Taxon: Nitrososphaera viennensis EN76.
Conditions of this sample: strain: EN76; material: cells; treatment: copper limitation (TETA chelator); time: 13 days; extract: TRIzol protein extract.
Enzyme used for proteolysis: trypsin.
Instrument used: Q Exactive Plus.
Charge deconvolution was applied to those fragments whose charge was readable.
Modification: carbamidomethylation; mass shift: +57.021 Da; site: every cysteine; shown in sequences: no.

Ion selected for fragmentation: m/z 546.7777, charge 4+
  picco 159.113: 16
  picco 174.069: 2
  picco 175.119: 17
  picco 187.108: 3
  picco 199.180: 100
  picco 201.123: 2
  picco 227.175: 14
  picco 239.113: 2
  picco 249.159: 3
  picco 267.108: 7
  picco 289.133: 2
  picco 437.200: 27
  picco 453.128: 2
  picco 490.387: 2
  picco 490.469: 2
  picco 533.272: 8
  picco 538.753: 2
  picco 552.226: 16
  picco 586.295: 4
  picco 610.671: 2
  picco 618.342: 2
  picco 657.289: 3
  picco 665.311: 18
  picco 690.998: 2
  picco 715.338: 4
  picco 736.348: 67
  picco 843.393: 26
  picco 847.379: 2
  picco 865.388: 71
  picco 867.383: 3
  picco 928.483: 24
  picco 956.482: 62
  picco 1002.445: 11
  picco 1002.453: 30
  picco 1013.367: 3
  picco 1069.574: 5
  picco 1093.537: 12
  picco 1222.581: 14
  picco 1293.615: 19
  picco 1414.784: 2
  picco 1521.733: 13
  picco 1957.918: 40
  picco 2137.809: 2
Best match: LISVQRDEQLHEAIDMMR, 99%
Elemental formula: C91H154N28O30S2
Theoretical neutral mass: 2183.0827 Da
Mass error: -0.5 ppm
Bond coverage: 8 of 17
Protein: Putative transcriptional regulator, XRE family (NVIE_0541, A0A060HGL8)
Residues: 74-91
Species: Nitrososphaera viennensis
Neutral mass: 2183.082 Da
Ion assignments: 175.119 [y1], 437.200 [y3], 552.226 [y4], 665.311 [y5], 736.348 [y6], 865.388 [y7], 1002.453 [y8], 1957.918 [y16], 227.175 [b2], 289.133 [y2-NH3], 847.379 [y7-H2O], 199.180 [a2], 159.113 [internal SV-CO], 187.108 [internal SV], 201.123 [internal IS], 239.113 [internal HE-CO], 267.108 [internal HE]